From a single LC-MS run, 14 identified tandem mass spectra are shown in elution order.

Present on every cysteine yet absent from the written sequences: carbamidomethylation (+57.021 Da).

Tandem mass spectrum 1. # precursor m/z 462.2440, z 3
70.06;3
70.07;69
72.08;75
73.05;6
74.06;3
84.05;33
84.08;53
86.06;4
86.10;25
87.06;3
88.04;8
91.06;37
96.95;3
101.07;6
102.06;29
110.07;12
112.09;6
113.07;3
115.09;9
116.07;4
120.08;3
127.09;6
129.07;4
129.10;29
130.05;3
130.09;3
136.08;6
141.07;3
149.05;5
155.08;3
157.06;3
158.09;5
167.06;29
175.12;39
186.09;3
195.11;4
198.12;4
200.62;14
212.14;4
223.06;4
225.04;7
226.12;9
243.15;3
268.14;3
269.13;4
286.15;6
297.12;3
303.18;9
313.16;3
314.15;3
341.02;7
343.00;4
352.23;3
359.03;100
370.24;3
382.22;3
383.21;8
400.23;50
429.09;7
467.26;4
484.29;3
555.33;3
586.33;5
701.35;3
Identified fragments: 70.07: imm P; 72.08: imm V; 84.05: imm E-H2O; 84.08: imm K-NH3; 86.10: imm L/I; 87.06: imm N; 88.04: imm D; 101.07: imm Q; 102.06: imm E; 112.09: imm R-NH3; 158.09: y1-NH3; 175.12: y1; 200.62: y3^2; 286.15: y2-NH3; 303.18: y2; 314.15: internal-QNA; 352.23: b3-H2O; 370.24: b3; 382.22: y3-H2O; 383.21: y3-NH3; 400.23: y3; 467.26: b4-NH3; 484.29: b4; 555.33: b5; 586.33: y5; 701.35: y6
Interpretation: KIQNAEDSVPQR
Est. probability: 99%
Mods: none; Calculated monoisotopic mass: 1383.7106 Da; Share of listed intensity explained: 57%; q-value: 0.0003

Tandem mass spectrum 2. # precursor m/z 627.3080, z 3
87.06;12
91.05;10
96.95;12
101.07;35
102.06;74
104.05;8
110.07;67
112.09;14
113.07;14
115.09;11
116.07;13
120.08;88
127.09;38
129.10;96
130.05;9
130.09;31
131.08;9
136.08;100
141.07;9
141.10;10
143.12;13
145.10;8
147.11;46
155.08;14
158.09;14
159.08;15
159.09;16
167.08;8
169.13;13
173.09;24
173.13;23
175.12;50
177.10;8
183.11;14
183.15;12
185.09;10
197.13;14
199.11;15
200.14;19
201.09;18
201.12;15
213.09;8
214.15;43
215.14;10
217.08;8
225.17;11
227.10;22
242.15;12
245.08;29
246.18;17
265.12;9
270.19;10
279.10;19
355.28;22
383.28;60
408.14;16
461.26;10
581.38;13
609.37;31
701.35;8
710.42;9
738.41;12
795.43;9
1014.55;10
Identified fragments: 102.06: imm E; 104.05: imm M; 112.09: imm R-NH3; 127.09: b2-NH3^2; 129.10: y1-H2O; 130.09: y1-NH3; 136.08: imm Y; 147.11: y1; 246.18: y2; 270.19: b2; 355.28: a3; 383.28: b3; 408.14: internal-EYD; 581.38: a5; 609.37: b5; 710.42: a6; 738.41: b6; 795.43: b7
Interpretation: RLLPEEGTAEYDEMVK
Est. probability: 90%
Mods: none; Calculated monoisotopic mass: 1878.9033 Da; Share of listed intensity explained: 42%; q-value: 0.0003

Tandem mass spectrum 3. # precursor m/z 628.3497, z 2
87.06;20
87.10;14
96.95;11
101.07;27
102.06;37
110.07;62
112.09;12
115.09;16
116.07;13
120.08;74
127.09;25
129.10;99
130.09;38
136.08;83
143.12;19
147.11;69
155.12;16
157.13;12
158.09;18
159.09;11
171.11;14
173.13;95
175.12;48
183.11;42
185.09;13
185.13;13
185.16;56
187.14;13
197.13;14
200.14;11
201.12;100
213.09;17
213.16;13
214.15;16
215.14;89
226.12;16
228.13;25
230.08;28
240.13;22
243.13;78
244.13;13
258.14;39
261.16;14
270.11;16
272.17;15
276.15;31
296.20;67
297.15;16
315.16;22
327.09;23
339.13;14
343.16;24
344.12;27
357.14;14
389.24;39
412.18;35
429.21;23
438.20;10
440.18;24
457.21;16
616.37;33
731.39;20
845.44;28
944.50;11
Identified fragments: 87.06: imm N; 102.06: imm E; 129.10: y1-H2O; 130.09: y1-NH3; 147.11: y1; 215.14: a2; 243.13: b2; 244.13: y2-NH3; 261.16: y2; 315.16: y3-NH3
Interpretation: LEIPDGSVLANK
Est. probability: 90%
Mods: none; Calculated monoisotopic mass: 1254.6820 Da; Share of listed intensity explained: 24%; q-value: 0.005

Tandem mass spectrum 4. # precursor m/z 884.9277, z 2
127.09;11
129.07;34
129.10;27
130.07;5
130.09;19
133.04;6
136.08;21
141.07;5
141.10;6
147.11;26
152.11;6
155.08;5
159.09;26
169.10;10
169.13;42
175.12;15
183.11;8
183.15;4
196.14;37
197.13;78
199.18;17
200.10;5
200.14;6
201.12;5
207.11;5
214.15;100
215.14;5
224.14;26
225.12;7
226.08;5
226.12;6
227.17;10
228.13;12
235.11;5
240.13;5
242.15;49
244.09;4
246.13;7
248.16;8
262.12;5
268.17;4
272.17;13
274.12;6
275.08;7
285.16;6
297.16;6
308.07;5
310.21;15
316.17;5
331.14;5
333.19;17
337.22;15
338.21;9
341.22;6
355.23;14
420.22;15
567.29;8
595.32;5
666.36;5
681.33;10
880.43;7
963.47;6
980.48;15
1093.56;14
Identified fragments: 129.10: y1-H2O; 130.09: y1-NH3; 133.04: imm C(cam); 147.11: y1; 159.09: imm W; 214.15: a2; 224.14: b2-H2O; 225.12: b2-NH3; 242.15: b2; 316.17: y2-NH3; 333.19: y2; 337.22: b3-H2O; 338.21: b3-NH3; 341.22: internal-ILN; 355.23: b3; 420.22: y3; 567.29: y4; 681.33: y5; 880.43: y7
Interpretation: QIILNCM[Oxidation]AQNFSWK
Est. probability: 99%
Mods: oxidation on M7; Calculated monoisotopic mass: 1767.8436 Da; Share of listed intensity explained: 44%; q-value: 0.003

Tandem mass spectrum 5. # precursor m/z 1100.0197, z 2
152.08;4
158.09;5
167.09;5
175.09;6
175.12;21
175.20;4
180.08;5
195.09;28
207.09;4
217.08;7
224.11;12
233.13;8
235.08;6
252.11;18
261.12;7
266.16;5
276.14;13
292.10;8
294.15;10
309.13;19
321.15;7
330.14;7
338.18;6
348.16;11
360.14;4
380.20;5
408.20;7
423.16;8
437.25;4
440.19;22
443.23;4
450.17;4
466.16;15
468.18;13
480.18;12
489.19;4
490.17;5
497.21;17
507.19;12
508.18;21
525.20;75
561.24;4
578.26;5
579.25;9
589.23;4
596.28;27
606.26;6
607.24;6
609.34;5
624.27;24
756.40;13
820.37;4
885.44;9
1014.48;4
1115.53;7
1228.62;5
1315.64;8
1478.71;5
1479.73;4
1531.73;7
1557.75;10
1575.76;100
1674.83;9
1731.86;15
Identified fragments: 158.09: y1-NH3; 167.09: internal-HG-CO; 175.12: y1; 195.09: internal-HG; 217.08: b2; 224.11: internal-NH-CO; 233.13: internal-PY-CO; 252.11: internal-NH; 261.12: internal-PY; 294.15: internal-HGV; 309.13: internal-NHG; 321.15: y2-NH3; 330.14: internal-PYS-H2O; 338.18: y2; 348.16: internal-PYS; 360.14: internal-TEE; 408.20: internal-NHGV; 437.25: y3; 440.19: a4; 450.17: b4-H2O; 468.18: b4; 497.21: a5; 507.19: b5-H2O; 508.18: b5-NH3; 525.20: b5; 596.28: a6; 606.26: b6-H2O; 607.24: b6-NH3; 609.34: y5; 624.27: b6; 756.40: y6; 885.44: y7; 1014.48: y8; 1115.53: y9; 1228.62: y10; 1315.64: y11; 1478.71: y12; 1557.75: y13-H2O; 1575.76: y13; 1674.83: y14; 1731.86: y15
Interpretation: SENHGVPYSLTEEFATVYR
Est. probability: 99%
Mods: none; Calculated monoisotopic mass: 2198.0280 Da; Share of listed intensity explained: 81%; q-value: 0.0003

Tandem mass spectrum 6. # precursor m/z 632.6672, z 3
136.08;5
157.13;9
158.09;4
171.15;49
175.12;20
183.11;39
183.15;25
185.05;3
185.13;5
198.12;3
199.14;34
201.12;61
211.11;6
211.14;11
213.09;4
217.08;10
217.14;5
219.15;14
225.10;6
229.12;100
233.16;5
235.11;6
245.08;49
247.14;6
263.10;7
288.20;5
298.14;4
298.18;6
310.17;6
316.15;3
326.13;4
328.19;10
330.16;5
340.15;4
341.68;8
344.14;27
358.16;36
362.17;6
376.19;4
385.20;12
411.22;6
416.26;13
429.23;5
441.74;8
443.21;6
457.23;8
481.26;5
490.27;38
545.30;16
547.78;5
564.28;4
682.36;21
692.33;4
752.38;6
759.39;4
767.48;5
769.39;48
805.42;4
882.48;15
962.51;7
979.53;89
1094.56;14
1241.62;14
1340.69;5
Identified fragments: 158.09: y1-NH3; 171.15: internal-VV-CO; 175.12: y1; 183.15: internal-PL-CO; 199.14: internal-VV; 201.12: a2; 211.11: b2-H2O; 211.14: internal-PL; 213.09: internal-DP; 217.08: internal-DE-CO; 219.15: internal-VF-CO; 225.10: internal-SH; 229.12: b2; 235.11: internal-FD-CO; 245.08: internal-DE; 247.14: internal-VF; 263.10: internal-FD; 288.20: y2; 298.18: internal-PLS; 310.17: internal-EVV-H2O; 326.13: internal-DEV-H2O; 328.19: internal-EVV; 330.16: a3; 340.15: b3-H2O; 341.68: y5^2; 344.14: internal-DEV; 358.16: b3; 362.17: internal-VFD; 376.19: y6-H2O^2; 385.20: y6^2; 416.26: y3; 429.23: a4; 441.74: y7^2; 443.21: internal-DEVV; 457.23: b4; 481.26: y8-H2O^2; 490.27: y8^2; 545.30: y4; 547.78: y9^2; 564.28: internal-PLSHE; 682.36: y5; 692.33: internal-PLSHEQ; 769.39: y6; 882.48: y7; 962.51: y8-NH3; 979.53: y8; 1094.56: y9; 1241.62: y10; 1340.69: y11
Interpretation: LDEVVVFDPLSHEQLR
Est. probability: 99%
Mods: none; Calculated monoisotopic mass: 1894.9789 Da; Share of listed intensity explained: 89%; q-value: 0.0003

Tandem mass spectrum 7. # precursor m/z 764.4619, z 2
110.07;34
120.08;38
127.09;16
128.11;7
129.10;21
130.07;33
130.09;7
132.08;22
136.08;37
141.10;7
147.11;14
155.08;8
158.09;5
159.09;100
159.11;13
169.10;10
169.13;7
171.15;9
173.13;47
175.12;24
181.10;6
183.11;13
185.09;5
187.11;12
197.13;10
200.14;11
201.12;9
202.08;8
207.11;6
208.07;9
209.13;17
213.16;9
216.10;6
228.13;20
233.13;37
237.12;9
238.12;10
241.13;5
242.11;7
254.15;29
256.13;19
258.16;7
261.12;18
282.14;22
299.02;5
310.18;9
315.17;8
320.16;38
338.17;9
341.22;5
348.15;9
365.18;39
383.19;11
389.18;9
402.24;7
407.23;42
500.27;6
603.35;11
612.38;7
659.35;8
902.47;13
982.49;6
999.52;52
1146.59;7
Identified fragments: 129.10: y1-H2O; 130.09: y1-NH3; 136.08: imm Y; 147.11: y1; 159.11: a2; 169.10: b2-H2O; 187.11: b2; 256.13: b3-H2O; 310.18: y2; 407.23: y3; 603.35: y5
Interpretation: VSSVQVIVIPVPYK
Est. probability: 90%
Mods: none; Calculated monoisotopic mass: 1526.9072 Da; Share of listed intensity explained: 18%; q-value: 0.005

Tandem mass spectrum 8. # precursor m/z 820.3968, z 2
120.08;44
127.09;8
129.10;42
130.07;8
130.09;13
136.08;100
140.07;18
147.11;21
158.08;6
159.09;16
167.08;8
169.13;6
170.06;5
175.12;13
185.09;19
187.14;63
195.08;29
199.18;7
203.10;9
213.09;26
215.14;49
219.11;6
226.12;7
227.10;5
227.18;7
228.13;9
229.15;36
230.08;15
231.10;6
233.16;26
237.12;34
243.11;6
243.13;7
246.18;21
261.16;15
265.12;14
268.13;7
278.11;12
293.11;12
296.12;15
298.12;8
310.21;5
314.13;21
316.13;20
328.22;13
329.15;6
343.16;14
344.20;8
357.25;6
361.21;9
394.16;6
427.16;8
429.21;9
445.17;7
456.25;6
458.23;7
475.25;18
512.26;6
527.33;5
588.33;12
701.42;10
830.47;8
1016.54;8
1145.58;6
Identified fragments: 129.10: y1-H2O; 130.09: y1-NH3; 136.08: imm Y; 147.11: y1; 159.09: imm W; 203.10: a2; 213.09: b2-H2O; 229.15: y2-NH3; 231.10: b2; 246.18: y2; 314.13: b3-H2O; 329.15: internal-NDV; 343.16: internal-LND; 361.21: y3; 394.16: internal-TYE; 427.16: internal-EWE-H2O; 429.21: internal-WEL; 445.17: internal-EWE; 456.25: internal-LLND; 458.23: y4-NH3; 475.25: y4; 588.33: y5; 701.42: y6; 830.47: y7; 1016.54: y8; 1145.58: y9
Interpretation: ETTYEWELLNDVK
Est. probability: 99%
Mods: none; Calculated monoisotopic mass: 1638.7777 Da; Share of listed intensity explained: 44%; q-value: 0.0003

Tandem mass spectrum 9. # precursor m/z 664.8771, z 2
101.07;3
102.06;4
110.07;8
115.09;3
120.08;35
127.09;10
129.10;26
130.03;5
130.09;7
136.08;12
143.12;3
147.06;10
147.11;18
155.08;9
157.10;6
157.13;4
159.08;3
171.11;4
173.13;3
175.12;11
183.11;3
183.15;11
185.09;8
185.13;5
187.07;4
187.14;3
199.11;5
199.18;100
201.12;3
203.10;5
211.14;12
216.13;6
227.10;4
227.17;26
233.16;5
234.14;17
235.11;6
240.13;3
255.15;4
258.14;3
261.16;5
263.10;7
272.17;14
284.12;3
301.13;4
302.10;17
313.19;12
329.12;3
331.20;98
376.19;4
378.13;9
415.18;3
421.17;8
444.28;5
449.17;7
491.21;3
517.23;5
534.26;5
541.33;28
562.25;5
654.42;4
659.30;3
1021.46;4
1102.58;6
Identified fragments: 120.08: imm F; 129.10: y1-H2O; 130.09: y1-NH3; 147.11: y1; 157.10: internal-PS-CO; 157.13: internal-IA-CO; 159.08: internal-AD-CO; 183.15: internal-LP-CO; 185.09: internal-PS; 185.13: internal-IA; 187.07: internal-AD; 199.18: a2; 211.14: internal-LP; 216.13: y2-H2O; 227.17: b2; 233.16: internal-FL-CO; 234.14: y2; 235.11: internal-DF-CO; 261.16: internal-FL; 263.10: internal-DF; 302.10: internal-ADD; 313.19: y3-H2O; 331.20: y3; 376.19: internal-DFL; 378.13: internal-DDF; 415.18: internal-IADD; 444.28: y4; 449.17: internal-ADDF; 491.21: internal-DDFL; 541.33: y5; 654.42: y6; 1102.58: y10
Interpretation: LIADDFLPLPSK
Est. probability: 99%
Mods: none; Calculated monoisotopic mass: 1327.7388 Da; Share of listed intensity explained: 74%; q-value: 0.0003

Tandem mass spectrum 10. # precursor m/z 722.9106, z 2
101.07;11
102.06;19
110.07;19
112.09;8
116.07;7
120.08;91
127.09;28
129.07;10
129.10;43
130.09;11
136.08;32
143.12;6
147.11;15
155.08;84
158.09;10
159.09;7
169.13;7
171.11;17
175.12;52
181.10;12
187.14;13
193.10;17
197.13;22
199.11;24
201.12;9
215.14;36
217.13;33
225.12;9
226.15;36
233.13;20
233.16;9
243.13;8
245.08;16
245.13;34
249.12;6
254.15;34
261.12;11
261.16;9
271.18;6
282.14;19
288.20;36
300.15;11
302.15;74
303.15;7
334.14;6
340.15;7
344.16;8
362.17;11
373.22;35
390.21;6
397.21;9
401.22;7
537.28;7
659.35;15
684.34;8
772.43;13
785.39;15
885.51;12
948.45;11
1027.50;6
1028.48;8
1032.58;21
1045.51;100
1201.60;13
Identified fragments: 101.07: imm Q; 112.09: imm R-NH3; 120.08: imm F; 158.09: y1-NH3; 171.11: a2; 175.12: y1; 181.10: b2-H2O; 199.11: b2; 271.18: y2-NH3; 282.14: b3-H2O; 288.20: y2; 300.15: b3; 659.35: y6; 772.43: y7; 885.51: y8; 1032.58: y9
Interpretation: TPTIFLLGAQDLR
Est. probability: 98%
Mods: none; Calculated monoisotopic mass: 1443.8086 Da; Share of listed intensity explained: 27%; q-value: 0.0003

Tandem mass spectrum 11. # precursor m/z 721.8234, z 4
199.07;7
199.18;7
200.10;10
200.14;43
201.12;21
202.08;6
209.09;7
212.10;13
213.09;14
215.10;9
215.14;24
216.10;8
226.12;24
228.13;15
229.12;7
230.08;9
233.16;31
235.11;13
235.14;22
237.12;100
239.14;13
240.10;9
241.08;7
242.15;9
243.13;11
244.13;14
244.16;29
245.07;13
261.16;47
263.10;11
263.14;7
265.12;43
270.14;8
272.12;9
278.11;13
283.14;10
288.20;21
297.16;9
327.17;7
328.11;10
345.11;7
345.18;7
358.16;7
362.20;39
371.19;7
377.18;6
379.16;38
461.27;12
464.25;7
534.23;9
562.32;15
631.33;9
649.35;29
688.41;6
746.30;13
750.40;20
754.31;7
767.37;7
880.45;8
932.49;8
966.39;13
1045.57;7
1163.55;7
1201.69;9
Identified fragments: 237.12: a2; 244.13: y2-NH3; 261.16: y2; 265.12: b2; 328.11: internal-DPD; 345.11: internal-DND; 345.18: y3-NH3; 362.20: y3; 379.16: b3; 461.27: y4; 562.32: y5; 649.35: y6; 750.40: y7; 966.39: b8-NH3
Interpretation: TYNIFDNDPDFRDDYGWTSTVTNK
Est. probability: 90%
Mods: none; Calculated monoisotopic mass: 2883.2624 Da; Share of listed intensity explained: 40%; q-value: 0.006

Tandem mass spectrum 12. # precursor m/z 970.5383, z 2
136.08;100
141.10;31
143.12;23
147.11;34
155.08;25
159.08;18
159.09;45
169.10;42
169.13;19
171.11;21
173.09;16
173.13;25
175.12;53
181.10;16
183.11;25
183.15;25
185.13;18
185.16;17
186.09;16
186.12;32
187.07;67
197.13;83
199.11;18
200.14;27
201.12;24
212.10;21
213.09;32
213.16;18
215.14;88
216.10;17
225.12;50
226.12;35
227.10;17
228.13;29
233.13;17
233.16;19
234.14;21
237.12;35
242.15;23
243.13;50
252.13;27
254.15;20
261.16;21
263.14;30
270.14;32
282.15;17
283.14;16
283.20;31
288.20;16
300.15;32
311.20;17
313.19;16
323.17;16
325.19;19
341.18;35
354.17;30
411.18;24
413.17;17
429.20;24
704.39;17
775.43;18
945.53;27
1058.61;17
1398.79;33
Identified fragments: 147.11: y1; 215.14: a2; 225.12: b2-H2O; 234.14: y2; 242.15: internal-ALG; 243.13: b2; 252.13: internal-PAT-H2O; 270.14: internal-PAT; 282.15: internal-IEG-H2O; 300.15: internal-IEG; 313.19: internal-GLAA; 341.18: internal-PATA; 354.17: b3-H2O; 411.18: b4-H2O; 429.20: b4; 704.39: y7; 775.43: y8; 945.53: y10; 1058.61: y11; 1398.79: y15
Interpretation: EIEGLPATALGLAAQTAVSK
Est. probability: 90%
Mods: none; Calculated monoisotopic mass: 1939.0626 Da; Share of listed intensity explained: 33%; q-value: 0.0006

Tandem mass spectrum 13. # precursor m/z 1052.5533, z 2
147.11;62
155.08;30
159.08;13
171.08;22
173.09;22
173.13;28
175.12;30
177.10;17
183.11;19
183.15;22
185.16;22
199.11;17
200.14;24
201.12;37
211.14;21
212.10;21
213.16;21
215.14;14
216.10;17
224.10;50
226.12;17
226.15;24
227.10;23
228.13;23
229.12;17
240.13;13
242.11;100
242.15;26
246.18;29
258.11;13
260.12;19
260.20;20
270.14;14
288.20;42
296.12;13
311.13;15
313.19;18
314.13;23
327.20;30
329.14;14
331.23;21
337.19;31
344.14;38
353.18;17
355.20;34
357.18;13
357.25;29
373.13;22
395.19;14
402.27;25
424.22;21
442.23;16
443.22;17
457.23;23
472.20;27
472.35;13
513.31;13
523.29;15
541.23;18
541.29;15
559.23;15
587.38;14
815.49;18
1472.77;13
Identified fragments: 147.11: y1; 155.08: b2-H2O; 173.09: b2; 242.11: b3-H2O; 242.15: internal-AAV; 246.18: y2; 258.11: internal-DAA; 260.12: b3; 344.14: internal-IDD; 355.20: b4-H2O; 357.18: internal-DAAV; 373.13: internal-DDAA; 442.23: b5-H2O; 443.22: internal-VIDD; 457.23: internal-IDDL; 472.35: y4; 587.38: y5; 815.49: y7
Interpretation: ATSLSTASVDDAAVIDDLIVK
Est. probability: 90%
Mods: none; Calculated monoisotopic mass: 2103.0947 Da; Share of listed intensity explained: 34%; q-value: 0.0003

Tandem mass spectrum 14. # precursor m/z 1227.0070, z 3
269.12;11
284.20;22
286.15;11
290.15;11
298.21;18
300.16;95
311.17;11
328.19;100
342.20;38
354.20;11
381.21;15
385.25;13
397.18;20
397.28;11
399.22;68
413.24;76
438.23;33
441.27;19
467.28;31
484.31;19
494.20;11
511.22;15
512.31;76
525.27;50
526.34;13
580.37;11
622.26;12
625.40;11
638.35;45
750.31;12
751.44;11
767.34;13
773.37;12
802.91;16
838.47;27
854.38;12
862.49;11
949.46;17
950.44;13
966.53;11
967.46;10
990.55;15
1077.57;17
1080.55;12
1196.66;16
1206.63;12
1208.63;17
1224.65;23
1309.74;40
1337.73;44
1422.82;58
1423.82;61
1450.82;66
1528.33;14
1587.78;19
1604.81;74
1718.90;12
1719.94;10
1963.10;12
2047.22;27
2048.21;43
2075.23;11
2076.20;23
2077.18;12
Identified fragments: 269.12: internal-PGN; 298.21: internal-LAI; 300.16: internal-DLA; 311.17: y6-NH3^2; 328.19: b3; 342.20: internal-LDL; 381.21: y3; 397.18: internal-PGNQ; 413.24: internal-LDLA; 438.23: y4; 441.27: b4; 467.28: internal-PVNR; 484.31: a5; 511.22: internal-PGNQN; 512.31: b5; 525.27: y5; 625.40: b6; 638.35: y6; 751.44: y7; 802.91: y15^2; 838.47: y8; 966.53: y9; 1077.57: y10-NH3; 1208.63: y11; 1587.78: y15-NH3; 1604.81: y15; 2047.22: a19; 2075.23: b19
Interpretation: VLDLAIPVNRPGQIQSFLLPGNQNQQSILSGFSK
Est. probability: 90%
Mods: none; Calculated monoisotopic mass: 3677.9893 Da; Share of listed intensity explained: 54%; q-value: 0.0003

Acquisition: Enzyme used for proteolysis: trypsin. Fragmented by HCD.